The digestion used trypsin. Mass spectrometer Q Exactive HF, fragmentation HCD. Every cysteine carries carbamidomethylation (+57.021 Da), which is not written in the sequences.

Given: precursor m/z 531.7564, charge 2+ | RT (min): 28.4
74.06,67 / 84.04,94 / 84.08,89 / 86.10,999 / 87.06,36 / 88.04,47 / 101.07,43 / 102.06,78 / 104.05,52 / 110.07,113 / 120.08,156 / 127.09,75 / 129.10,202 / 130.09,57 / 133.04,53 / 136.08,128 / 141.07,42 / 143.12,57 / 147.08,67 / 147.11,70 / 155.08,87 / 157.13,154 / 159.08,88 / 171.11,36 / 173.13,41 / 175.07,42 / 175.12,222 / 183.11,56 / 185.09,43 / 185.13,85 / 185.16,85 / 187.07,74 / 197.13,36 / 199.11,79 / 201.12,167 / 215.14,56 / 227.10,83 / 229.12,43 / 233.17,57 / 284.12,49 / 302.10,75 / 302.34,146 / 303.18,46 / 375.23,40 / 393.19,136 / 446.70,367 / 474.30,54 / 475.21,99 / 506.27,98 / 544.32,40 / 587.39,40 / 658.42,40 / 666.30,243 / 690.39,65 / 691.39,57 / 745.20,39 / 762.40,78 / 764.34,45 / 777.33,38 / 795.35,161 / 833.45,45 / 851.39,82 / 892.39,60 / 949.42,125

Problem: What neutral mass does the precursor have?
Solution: 1061.498 Da, where the mass equals 2 times (m/z − 1.00728).

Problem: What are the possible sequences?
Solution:
1) IGPECISMR: 0.99

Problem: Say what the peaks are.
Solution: y1 at 175.12; y3 at 393.19; y4 at 506.27; y5 at 666.30; y6 at 795.35; y7 at 892.39; y7++ at 446.70; y8 at 949.42; y8++ at 475.21; b2 at 171.11; y6-H2O at 777.33; a2 at 143.12; int(GP-CO) at 127.09; int(GP) at 155.08; int(IS-CO) at 173.13; int(IS-H2O) at 183.11; int(PE-CO) at 199.11; int(IS) at 201.12; int(PE) at 227.10; int(GPE) at 284.12; E-H2O immonium at 84.04; L/I immonium at 86.10; E immonium at 102.06; M immonium at 104.05; C(cam) immonium at 133.04

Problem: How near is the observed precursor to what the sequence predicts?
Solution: Against the calculated m/z of 531.7572, the error is -1.4 ppm.